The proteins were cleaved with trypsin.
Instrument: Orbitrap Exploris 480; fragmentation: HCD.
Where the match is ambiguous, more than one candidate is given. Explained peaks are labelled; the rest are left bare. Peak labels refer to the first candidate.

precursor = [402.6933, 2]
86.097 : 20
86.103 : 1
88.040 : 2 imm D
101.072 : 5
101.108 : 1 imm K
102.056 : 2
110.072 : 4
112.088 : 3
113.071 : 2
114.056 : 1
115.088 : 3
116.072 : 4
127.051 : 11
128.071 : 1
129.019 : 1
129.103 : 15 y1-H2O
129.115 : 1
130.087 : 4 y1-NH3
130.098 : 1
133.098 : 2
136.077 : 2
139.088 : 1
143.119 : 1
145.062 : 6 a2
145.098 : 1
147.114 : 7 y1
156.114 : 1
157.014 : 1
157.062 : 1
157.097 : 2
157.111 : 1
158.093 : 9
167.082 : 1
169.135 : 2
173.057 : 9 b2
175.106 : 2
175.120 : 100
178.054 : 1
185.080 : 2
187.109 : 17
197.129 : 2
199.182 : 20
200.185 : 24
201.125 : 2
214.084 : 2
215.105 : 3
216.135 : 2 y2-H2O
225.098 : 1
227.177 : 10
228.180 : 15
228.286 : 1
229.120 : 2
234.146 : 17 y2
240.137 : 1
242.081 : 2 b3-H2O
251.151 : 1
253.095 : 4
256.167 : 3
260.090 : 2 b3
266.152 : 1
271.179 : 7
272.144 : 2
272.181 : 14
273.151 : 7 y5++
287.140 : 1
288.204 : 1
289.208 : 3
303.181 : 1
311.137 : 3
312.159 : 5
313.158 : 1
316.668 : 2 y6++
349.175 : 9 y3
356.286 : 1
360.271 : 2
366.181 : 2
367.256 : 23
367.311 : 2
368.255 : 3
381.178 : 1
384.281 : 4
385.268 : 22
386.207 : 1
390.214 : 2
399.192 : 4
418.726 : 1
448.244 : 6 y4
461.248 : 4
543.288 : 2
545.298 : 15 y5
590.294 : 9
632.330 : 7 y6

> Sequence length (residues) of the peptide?
Number of residues: 8.

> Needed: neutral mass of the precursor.
Using (m/z − 1.00728) × 2, the mass is 803.372 Da.

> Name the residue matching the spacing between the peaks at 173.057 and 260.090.
Gap 87.033: serine (S), residue mass 87.032.

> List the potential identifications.
GDSPVDSK
Est. probability: 0.99

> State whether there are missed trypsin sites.
No missed cleavages.

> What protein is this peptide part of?
Vitellogenin (VG, Q27309), residues 1224 to 1231 (shared; other genes: 1).

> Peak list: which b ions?
b2 and b3.

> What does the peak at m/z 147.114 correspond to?
It is y1 at m/z 147.114: the last residue (K), charge 1+.